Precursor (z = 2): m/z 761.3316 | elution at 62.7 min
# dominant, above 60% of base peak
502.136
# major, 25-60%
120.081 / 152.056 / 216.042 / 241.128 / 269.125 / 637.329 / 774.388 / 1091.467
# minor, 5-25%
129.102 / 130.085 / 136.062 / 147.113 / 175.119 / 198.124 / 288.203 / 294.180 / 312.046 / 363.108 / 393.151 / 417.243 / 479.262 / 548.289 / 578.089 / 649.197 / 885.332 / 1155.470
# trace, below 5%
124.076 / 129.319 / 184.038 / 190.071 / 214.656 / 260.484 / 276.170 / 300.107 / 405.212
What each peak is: y(1) +K at 147.113 | y(2) +F at 294.180 | y(4) +GQ at 479.262 | y(6) +SA at 637.329 | y(7) +H at 774.388 | b(3) +(pyro)-QFY(ph) at 502.136 | b(6) +FVH at 885.332 | y(1)-H2O at 129.102 | y(1)-NH3 at 130.085 | y(2)-H2O at 276.170 | y(3)-NH3 at 405.212 | imm(F) at 120.081 | imm(Y(ph)) at 216.042
Plausible peptides:
- (pyro)-QFY(ph)FVHSAGQFK (confidence 99%)
Modifications: cyclisation to pyroglutamate on the N-terminus and phosphorylation on Y3 | Monoisotopic mass: 1520.6490 Da | Precursor error: -0.2 ppm | Intensity explained: 51% | Bond coverage: 6 of 11 | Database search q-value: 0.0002 | Taxon: Homo sapiens | Neutral mass: 1520.649 Da

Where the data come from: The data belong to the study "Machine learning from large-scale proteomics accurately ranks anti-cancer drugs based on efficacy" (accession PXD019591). The biological material was derived from Homo sapiens. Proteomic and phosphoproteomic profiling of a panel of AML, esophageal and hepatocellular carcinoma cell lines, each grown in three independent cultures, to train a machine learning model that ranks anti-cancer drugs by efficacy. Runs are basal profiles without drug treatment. Cleavage enzyme: trypsin. Run on Q Exactive Plus.